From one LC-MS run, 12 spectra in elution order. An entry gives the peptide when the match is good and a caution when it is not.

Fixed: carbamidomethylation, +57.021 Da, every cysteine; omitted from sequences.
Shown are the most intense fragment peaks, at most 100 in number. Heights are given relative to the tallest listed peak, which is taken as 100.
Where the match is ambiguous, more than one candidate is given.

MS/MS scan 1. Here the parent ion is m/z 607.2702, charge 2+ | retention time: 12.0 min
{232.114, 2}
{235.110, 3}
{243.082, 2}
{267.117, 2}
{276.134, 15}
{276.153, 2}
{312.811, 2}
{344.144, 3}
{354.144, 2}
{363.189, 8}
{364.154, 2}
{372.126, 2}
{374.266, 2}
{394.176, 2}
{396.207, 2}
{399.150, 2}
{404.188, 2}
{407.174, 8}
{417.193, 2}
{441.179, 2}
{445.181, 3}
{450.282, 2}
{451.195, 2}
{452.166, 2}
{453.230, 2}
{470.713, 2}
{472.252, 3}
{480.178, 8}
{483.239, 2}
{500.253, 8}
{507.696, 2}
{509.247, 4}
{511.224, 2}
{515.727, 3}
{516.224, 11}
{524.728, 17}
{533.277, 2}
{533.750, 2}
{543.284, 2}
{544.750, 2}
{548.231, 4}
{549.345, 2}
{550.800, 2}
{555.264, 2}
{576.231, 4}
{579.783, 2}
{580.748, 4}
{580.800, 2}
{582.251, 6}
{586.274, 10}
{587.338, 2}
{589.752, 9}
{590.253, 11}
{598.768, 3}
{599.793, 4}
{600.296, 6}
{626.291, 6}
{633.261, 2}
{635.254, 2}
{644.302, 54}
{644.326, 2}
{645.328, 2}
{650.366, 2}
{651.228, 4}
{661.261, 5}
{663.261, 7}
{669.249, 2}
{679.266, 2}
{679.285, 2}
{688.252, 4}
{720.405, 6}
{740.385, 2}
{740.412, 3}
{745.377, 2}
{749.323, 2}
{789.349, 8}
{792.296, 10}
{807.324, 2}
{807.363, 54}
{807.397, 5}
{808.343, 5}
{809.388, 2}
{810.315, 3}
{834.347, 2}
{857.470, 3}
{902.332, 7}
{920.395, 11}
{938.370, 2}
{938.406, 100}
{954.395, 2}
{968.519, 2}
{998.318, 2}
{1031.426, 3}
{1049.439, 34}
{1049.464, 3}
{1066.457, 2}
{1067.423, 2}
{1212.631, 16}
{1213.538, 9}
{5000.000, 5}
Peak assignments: 276.153 -> y2, 363.189 -> y3, 500.253 -> y4, 644.302 -> y6, 807.363 -> y7, 404.188 -> y7++, 938.406 -> y8, 1066.457 -> y9, 276.134 -> b2, 407.174 -> b3, 938.370 -> b8, 1067.423 -> b9, 626.291 -> y6-H2O, 789.349 -> y7-H2O, 920.395 -> y8-H2O, 1049.439 -> y9-NH3, 524.728 -> y9-H2O++, 1213.538 -> p, 354.144 -> internal-HSE, 445.181 -> internal-YGSH
Proposed peptide: FQMYGSHSEK
Probability: 0.99

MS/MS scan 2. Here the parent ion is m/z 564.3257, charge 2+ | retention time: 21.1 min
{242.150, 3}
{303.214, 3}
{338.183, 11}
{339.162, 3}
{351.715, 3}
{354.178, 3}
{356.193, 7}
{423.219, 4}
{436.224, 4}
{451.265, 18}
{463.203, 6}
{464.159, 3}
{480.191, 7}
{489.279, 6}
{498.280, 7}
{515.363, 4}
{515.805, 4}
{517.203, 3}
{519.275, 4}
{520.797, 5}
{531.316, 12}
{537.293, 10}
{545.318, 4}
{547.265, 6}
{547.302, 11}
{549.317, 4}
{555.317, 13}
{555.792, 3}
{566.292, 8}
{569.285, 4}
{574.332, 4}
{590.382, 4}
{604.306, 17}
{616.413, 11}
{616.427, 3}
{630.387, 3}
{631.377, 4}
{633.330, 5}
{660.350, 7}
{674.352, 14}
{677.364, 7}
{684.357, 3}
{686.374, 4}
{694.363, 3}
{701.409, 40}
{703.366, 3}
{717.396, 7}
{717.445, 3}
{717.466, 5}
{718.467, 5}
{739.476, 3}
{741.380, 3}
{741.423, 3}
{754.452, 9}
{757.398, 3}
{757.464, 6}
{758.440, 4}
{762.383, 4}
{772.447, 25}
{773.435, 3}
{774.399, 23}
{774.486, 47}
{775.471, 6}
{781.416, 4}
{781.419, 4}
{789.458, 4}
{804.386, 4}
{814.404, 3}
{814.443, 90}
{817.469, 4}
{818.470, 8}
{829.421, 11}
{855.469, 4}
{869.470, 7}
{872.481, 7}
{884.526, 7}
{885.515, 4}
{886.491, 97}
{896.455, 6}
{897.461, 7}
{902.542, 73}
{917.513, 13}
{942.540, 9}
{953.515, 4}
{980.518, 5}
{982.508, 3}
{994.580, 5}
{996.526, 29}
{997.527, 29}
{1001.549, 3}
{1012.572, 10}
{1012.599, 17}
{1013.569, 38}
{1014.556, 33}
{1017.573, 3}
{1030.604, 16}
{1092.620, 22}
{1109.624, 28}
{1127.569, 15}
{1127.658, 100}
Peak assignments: 338.183 -> y2, 451.265 -> y3, 701.409 -> y5, 772.447 -> y6, 886.491 -> y7, 1014.556 -> y8, 242.150 -> b2, 356.193 -> b3, 953.515 -> b8, 869.470 -> y7-NH3, 997.527 -> y8-NH3, 339.162 -> b3-NH3, 547.265 -> b5-NH3, 660.350 -> b6-NH3, 773.435 -> b7-NH3, 555.317 -> p-H2O++
Proposed peptide: LQNAHLLYR
Probability: 0.90

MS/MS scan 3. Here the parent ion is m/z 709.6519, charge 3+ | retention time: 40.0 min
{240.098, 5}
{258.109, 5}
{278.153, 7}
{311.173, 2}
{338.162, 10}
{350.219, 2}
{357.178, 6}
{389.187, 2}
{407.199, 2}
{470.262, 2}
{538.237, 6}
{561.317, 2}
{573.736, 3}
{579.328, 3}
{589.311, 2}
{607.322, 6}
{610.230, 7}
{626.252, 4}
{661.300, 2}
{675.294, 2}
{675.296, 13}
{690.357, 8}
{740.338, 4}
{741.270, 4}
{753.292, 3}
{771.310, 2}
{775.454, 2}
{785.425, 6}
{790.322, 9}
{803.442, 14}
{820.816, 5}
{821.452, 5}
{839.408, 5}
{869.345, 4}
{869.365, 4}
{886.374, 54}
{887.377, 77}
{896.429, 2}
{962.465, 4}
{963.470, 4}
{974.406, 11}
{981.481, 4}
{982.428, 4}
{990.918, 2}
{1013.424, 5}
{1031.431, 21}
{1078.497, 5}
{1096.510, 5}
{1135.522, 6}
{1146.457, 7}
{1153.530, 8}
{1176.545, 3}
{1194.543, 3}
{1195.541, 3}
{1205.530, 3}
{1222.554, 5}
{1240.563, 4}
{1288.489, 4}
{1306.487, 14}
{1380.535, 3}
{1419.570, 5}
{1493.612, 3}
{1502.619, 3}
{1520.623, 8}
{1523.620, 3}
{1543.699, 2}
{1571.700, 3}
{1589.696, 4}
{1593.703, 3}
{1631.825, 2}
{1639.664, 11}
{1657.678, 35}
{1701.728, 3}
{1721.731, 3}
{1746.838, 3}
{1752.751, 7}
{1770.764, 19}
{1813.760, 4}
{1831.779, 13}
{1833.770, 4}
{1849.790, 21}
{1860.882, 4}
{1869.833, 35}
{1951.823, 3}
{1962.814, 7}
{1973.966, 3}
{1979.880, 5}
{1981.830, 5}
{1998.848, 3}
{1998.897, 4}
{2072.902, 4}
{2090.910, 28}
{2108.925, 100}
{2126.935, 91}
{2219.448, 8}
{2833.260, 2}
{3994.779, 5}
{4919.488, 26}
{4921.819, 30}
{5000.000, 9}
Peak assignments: 278.153 -> y2, 407.199 -> y3, 538.237 -> y4, 675.296 -> y5, 790.322 -> y6, 887.377 -> y7, 974.406 -> y8, 1031.431 -> y9, 1146.457 -> y10, 573.736 -> y10++, 1306.487 -> y11, 1419.570 -> y12, 1520.623 -> y13, 1657.678 -> y14, 1770.764 -> y15, 1869.833 -> y16, 258.109 -> b2, 357.178 -> b3, 470.262 -> b4, 607.322 -> b5, 821.452 -> b7, 981.481 -> b8, 1096.510 -> b9, 1153.530 -> b10, 1240.563 -> b11, 1589.696 -> b14, 1849.790 -> b16, 990.918 -> b17++, 389.187 -> y3-H2O, 869.365 -> y7-H2O, 1013.424 -> y9-H2O, 1288.489 -> y11-H2O, 1502.619 -> y13-H2O, 1639.664 -> y14-H2O, 1752.751 -> y15-H2O, 1979.880 -> y17-H2O, 240.098 -> b2-H2O, 589.311 -> b5-H2O, 690.357 -> b6-H2O, 803.442 -> b7-H2O, 963.470 -> b8-H2O, 1078.497 -> b9-H2O, 1135.522 -> b10-H2O, 1222.554 -> b11-H2O, 1571.700 -> b14-H2O, 1831.779 -> b16-H2O, 1962.814 -> b17-H2O, 579.328 -> a5, 2126.935 -> p, 350.219 -> internal-VLH, 610.230 -> internal-PDHME, 741.270 -> internal-PDHMEM
Proposed peptide: EQVLHTLCDGSPDHMEMK
Probability: 0.99

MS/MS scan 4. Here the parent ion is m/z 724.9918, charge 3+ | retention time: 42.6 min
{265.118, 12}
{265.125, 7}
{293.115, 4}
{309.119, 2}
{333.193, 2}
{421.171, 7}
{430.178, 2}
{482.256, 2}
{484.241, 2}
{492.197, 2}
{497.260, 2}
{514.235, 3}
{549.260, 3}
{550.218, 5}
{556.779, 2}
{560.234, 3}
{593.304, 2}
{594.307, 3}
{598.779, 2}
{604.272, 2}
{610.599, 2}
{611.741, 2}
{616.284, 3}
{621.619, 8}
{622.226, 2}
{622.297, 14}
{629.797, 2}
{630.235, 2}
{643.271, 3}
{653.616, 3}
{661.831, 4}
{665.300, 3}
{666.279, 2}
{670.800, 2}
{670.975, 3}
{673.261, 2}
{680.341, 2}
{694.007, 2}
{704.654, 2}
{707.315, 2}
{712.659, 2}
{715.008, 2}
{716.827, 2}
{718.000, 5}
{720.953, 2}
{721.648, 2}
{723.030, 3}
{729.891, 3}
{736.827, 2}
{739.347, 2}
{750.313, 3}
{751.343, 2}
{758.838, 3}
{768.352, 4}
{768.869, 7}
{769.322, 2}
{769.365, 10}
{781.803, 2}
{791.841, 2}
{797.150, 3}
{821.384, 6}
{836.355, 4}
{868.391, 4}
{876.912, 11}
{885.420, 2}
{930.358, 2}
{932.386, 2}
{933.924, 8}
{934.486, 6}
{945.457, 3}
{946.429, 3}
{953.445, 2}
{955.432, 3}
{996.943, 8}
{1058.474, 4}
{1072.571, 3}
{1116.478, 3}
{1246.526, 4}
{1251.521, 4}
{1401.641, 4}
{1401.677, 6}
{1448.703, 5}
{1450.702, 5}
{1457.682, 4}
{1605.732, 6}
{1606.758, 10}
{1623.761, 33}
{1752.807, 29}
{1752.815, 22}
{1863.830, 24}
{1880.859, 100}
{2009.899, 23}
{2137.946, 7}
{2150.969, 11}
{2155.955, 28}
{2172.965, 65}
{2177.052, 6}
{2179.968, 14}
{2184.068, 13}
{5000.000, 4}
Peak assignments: 333.193 -> y2, 593.304 -> y4, 821.384 -> y6, 934.486 -> y7, 768.869 -> y12++, 1623.761 -> y13, 1752.807 -> y14, 876.912 -> y14++, 1880.859 -> y15, 2009.899 -> y16, 293.115 -> b2, 421.171 -> b3, 550.218 -> b4, 716.827 -> y11-NH3++, 1605.732 -> y13-H2O, 1606.758 -> y13-NH3, 868.391 -> y14-NH3++, 1863.830 -> y15-NH3, 996.943 -> y16-NH3++, 611.741 -> b10-NH3++, 265.118 -> a2, 2172.965 -> p, 769.365 -> y12++ iso1
Proposed peptide: YEQESSQSYHLNNPYWK
Probability: 0.99

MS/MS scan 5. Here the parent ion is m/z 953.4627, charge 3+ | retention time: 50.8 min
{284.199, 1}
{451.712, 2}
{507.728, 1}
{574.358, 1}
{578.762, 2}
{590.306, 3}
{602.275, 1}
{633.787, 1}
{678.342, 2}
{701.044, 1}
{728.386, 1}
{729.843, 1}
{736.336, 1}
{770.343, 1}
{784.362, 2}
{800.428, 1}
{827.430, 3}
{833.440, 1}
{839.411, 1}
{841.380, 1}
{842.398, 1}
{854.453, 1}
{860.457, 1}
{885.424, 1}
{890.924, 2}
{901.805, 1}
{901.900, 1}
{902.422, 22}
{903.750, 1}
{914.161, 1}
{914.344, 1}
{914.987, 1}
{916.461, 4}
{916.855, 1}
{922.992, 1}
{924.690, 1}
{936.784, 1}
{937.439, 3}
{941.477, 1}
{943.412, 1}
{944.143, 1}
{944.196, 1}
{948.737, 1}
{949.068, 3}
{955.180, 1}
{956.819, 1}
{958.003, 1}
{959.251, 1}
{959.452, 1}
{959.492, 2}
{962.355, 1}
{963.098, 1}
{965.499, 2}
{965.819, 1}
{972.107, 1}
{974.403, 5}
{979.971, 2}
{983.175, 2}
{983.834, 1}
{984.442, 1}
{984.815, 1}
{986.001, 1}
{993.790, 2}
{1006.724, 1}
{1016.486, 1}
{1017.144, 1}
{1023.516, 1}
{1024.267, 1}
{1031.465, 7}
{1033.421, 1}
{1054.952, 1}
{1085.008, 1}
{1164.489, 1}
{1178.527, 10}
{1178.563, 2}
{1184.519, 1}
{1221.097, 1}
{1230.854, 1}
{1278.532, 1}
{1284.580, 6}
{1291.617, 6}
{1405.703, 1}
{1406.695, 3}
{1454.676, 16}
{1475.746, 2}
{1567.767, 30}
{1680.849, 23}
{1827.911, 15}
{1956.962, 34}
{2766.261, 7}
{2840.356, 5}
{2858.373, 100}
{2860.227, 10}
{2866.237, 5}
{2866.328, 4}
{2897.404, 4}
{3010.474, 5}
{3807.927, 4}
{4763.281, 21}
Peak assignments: 902.422 -> y8, 451.712 -> y8++, 1031.465 -> y9, 1178.527 -> y10, 1291.617 -> y11, 1475.746 -> y13, 578.762 -> b10++, 1284.580 -> b11, 1454.676 -> b13, 1567.767 -> b14, 1680.849 -> b15, 1827.911 -> b16, 1956.962 -> b17, 1085.008 -> b19++, 507.728 -> y9-NH3++, 633.787 -> b11-H2O++, 2858.373 -> p, 284.199 -> internal-VAL
Proposed peptide: HIEHDHSTAQQVALIFEPDTPTESR
Probability: 0.90

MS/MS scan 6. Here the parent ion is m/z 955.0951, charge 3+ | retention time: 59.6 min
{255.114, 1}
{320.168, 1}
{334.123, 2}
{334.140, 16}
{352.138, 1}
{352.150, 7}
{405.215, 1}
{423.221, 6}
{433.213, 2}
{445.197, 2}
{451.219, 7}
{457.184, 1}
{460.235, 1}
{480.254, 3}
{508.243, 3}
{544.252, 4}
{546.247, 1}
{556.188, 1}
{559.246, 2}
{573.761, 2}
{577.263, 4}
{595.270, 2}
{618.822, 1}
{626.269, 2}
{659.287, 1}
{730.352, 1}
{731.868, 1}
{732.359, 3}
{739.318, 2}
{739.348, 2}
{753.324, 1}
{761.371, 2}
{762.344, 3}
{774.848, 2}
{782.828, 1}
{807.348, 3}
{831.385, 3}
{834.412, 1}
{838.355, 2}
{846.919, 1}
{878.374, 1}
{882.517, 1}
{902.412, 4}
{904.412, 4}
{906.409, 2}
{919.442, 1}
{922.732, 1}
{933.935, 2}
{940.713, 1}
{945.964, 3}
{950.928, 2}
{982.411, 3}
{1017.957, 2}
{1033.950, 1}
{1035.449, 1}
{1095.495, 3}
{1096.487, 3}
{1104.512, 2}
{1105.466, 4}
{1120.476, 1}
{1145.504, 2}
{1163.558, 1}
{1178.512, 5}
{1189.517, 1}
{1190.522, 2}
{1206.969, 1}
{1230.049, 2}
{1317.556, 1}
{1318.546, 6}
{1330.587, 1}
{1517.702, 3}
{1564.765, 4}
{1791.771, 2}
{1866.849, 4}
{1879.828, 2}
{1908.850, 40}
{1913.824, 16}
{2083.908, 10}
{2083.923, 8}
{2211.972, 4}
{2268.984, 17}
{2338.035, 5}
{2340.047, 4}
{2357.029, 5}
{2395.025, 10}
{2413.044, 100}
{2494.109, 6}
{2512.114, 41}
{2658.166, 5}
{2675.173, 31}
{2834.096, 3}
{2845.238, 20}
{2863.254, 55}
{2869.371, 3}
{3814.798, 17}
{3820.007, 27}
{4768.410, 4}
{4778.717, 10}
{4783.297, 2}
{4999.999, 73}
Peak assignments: 544.252 -> y4, 831.385 -> y6, 902.412 -> y7, 1145.504 -> y9, 1317.556 -> y11, 659.287 -> y11++, 2083.908 -> y17, 2211.972 -> y18, 2268.984 -> y19, 1178.512 -> y20++, 2413.044 -> y21, 2512.114 -> y22, 2675.173 -> y23, 352.150 -> b3, 451.219 -> b4, 508.243 -> b5, 595.270 -> b6, 1879.828 -> y16-H2O, 1033.950 -> y17-NH3++, 2338.035 -> y20-H2O, 2395.025 -> y21-H2O, 2494.109 -> y22-H2O, 2658.166 -> y23-NH3, 334.140 -> b3-H2O, 433.213 -> b4-H2O, 577.263 -> b6-H2O, 762.344 -> b8-H2O, 1035.449 -> b10-H2O, 423.221 -> a4, 2863.254 -> p
Proposed peptide: STYVGSGQWSGHWLGDNEATWHEMK
Probability: 0.99

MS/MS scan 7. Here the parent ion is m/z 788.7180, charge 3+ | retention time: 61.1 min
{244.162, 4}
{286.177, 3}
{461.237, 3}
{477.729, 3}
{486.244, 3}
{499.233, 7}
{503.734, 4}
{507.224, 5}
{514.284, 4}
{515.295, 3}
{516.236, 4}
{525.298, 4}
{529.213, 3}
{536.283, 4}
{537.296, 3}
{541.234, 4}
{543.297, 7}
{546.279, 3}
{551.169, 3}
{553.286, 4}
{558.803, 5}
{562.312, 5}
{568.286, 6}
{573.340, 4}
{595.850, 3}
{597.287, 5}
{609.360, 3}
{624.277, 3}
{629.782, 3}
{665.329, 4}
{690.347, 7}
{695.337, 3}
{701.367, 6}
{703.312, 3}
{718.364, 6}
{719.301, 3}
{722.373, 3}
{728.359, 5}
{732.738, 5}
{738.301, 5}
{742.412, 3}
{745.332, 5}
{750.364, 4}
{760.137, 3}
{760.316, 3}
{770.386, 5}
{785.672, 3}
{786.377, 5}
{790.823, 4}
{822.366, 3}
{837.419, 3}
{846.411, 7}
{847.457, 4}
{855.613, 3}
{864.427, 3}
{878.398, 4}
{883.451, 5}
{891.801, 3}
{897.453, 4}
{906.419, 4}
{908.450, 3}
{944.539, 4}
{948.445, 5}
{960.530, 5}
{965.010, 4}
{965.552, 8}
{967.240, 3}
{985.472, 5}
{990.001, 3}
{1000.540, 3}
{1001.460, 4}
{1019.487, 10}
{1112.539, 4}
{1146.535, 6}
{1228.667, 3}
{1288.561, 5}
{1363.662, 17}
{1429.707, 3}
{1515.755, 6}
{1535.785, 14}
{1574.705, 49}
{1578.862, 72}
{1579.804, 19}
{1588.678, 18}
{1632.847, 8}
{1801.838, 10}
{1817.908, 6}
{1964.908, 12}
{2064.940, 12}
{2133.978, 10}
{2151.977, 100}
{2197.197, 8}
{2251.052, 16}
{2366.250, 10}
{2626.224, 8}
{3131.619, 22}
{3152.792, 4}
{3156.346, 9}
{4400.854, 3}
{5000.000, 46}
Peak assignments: 536.283 -> y4, 665.329 -> y5, 837.419 -> y7, 908.450 -> y8, 1288.561 -> y11, 1588.678 -> y13, 2064.940 -> y17, 2151.977 -> y18, 2251.052 -> y19, 718.364 -> y6-H2O, 2133.978 -> y18-H2O
Proposed peptide: IVSTYLVHYGYCATAEQFNK
Probability: 0.90

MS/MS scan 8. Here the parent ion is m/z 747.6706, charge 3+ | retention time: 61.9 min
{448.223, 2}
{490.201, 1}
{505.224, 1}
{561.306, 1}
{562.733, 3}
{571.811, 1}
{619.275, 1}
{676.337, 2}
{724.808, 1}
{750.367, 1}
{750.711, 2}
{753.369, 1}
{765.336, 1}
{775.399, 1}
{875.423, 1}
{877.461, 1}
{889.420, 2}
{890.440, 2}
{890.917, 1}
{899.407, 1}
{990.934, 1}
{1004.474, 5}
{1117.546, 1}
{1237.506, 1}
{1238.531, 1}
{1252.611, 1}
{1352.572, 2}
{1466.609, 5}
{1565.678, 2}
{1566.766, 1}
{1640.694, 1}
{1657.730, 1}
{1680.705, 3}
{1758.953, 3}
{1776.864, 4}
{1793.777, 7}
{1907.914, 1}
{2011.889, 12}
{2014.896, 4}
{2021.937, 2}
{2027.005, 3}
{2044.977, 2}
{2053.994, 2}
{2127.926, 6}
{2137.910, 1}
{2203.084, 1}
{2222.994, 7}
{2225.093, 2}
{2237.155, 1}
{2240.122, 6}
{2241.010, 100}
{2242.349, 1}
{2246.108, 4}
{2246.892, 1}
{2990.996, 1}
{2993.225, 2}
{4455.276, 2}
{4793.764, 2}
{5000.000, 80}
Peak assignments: 448.223 -> y3, 561.306 -> y4, 676.337 -> y5, 775.399 -> y6, 1004.474 -> y8, 1117.546 -> y9, 765.336 -> y12++, 1657.730 -> y13, 2127.926 -> y17, 505.224 -> b8++, 562.733 -> b9++, 619.275 -> b10++, 1352.572 -> b11, 1466.609 -> b12, 1565.678 -> b13, 1680.705 -> b14, 1793.777 -> b15, 1640.694 -> y13-NH3, 724.808 -> b12-H2O++, 2241.010 -> p
Proposed peptide: LDAFHQCHDLDNVDLWDK
Probability: 0.99

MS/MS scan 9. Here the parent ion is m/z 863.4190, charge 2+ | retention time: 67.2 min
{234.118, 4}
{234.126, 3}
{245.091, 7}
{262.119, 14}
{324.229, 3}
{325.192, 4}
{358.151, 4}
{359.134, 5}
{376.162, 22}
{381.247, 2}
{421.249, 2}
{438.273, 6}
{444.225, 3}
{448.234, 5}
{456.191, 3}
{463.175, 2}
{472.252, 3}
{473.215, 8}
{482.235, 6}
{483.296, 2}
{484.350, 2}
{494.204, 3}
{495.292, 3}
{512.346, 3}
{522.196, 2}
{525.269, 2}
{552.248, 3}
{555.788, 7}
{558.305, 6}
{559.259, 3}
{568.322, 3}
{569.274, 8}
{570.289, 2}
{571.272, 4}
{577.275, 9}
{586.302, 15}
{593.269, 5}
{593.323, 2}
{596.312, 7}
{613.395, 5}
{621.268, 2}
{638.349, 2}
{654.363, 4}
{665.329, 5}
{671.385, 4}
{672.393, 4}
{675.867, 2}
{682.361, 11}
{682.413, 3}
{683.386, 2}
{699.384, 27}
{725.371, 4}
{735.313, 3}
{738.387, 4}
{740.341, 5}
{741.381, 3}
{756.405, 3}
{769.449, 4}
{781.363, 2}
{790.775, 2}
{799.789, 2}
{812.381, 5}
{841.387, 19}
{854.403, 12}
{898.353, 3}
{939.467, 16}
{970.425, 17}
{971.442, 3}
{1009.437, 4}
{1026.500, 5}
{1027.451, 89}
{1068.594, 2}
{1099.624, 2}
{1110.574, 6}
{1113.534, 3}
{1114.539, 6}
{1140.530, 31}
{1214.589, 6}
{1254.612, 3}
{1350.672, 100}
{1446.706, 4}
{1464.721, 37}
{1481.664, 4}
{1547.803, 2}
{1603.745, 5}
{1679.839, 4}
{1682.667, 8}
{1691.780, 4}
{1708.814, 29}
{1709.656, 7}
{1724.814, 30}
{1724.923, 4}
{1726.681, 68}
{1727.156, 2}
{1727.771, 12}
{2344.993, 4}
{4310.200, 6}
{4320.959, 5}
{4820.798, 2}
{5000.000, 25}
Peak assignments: 448.234 -> y3, 577.275 -> y4, 740.341 -> y5, 841.387 -> y6, 970.425 -> y7, 1027.451 -> y8, 1140.530 -> y9, 1350.672 -> y11, 1464.721 -> y12, 262.119 -> b2, 376.162 -> b3, 473.215 -> b4, 586.302 -> b5, 699.384 -> b6, 756.405 -> b7, 1009.437 -> y8-H2O, 1446.706 -> y12-H2O, 245.091 -> b2-NH3, 358.151 -> b3-H2O, 359.134 -> b3-NH3, 456.191 -> b4-NH3, 569.274 -> b5-NH3, 682.361 -> b6-NH3, 738.387 -> b7-H2O, 234.126 -> a2, 558.305 -> a5, 671.385 -> a6, 324.229 -> internal-PLL, 438.273 -> internal-NPLL, 472.252 -> internal-FNPL
Proposed peptide: NFNPLLGETYECIR
Probability: 0.99

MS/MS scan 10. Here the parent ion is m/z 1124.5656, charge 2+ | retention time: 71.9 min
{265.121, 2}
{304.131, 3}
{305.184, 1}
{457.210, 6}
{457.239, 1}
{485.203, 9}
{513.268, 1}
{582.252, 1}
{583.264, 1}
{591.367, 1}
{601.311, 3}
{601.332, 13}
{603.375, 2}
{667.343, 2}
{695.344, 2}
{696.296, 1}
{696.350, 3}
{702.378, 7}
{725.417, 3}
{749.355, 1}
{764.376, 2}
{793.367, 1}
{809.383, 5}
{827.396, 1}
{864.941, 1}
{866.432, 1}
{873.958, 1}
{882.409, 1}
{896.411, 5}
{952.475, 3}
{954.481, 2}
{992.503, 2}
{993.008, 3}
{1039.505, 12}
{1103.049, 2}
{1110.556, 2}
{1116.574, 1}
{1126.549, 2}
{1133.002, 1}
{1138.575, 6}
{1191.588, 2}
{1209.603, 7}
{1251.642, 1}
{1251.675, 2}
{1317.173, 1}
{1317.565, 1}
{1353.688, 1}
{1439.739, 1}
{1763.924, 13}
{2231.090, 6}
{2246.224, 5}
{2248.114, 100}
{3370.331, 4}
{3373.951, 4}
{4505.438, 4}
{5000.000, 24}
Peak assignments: 601.332 -> y5, 702.378 -> y6, 952.475 -> y8, 1039.505 -> y9, 1138.575 -> y10, 1251.642 -> y11, 1439.739 -> y13, 1763.924 -> y16, 992.503 -> y18++, 265.121 -> b2, 485.203 -> b4, 582.252 -> b5, 695.344 -> b6, 809.383 -> b7, 896.411 -> b8, 1110.556 -> b10, 1209.603 -> b11, 873.958 -> y16-NH3++, 304.131 -> b3-H2O, 457.210 -> a4, 667.343 -> a6, 2248.114 -> p, 513.268 -> internal-PLNST, 993.008 -> y18++ iso1
Proposed peptide: YTGYPLNSTLVSSYTPDTIR
Probability: 0.99

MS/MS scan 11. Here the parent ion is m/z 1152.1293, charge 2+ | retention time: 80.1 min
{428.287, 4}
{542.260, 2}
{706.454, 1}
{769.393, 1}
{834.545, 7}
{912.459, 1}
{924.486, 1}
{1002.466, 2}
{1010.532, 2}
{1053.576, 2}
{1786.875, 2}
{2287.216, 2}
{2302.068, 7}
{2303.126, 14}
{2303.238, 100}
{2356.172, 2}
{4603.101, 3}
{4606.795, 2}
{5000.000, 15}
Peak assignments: 428.287 -> y4, 834.545 -> y8, 542.260 -> b5, 769.393 -> b7, 1010.532 -> b10
Proposed peptide: TPSQQVQAAVADCLPPLVPAIK
Probability: 0.60

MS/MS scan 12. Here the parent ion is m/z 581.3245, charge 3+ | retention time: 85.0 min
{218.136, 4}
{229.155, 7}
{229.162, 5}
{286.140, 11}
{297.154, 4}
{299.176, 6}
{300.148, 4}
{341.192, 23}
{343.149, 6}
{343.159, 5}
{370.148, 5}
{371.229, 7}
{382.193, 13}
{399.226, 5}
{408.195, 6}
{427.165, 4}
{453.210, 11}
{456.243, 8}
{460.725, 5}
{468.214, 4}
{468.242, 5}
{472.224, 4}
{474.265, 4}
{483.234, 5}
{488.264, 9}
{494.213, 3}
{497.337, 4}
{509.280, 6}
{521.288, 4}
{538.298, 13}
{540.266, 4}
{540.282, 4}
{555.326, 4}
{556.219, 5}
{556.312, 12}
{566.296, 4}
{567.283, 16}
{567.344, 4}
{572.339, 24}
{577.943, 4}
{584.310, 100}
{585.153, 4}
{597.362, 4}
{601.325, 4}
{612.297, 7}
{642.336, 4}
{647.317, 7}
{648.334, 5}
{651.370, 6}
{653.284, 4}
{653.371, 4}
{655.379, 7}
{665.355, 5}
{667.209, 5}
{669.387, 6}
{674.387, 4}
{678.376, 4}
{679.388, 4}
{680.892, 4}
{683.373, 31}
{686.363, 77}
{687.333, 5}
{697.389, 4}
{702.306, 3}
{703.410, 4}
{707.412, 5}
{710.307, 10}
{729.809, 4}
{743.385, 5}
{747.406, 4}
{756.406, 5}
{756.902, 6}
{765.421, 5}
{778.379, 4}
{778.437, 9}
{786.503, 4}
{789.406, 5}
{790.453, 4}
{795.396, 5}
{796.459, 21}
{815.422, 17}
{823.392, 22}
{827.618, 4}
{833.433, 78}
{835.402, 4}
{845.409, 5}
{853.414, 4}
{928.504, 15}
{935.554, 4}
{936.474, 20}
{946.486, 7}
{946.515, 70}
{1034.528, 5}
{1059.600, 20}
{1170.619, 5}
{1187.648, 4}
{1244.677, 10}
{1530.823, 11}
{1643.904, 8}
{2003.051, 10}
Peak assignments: 341.192 -> y3, 488.264 -> y4, 686.363 -> y6, 833.433 -> y7, 946.515 -> y8, 1059.600 -> y9, 1187.648 -> y10, 1244.677 -> y11, 679.388 -> y12++, 683.373 -> b7, 796.459 -> b8, 815.422 -> y7-H2O, 928.504 -> y8-H2O, 756.406 -> y14-H2O++, 756.902 -> y14-NH3++, 665.355 -> b7-H2O, 655.379 -> a7, 286.140 -> internal-LGD, 343.159 -> internal-GDLG, 399.226 -> internal-LGDL, 483.234 -> internal-TPFH
Proposed peptide: VLGDLGQILFTPFHGK
Probability: 0.99

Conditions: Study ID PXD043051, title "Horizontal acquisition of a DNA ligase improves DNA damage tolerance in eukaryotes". The biological source of the sample is Adineta vaga. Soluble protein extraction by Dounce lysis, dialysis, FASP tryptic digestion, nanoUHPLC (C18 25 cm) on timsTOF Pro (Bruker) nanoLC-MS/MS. Recorded for this sample: material: whole animal soluble protein extract. The protease here was trypsin. MS/MS acquired on timsTOF Pro.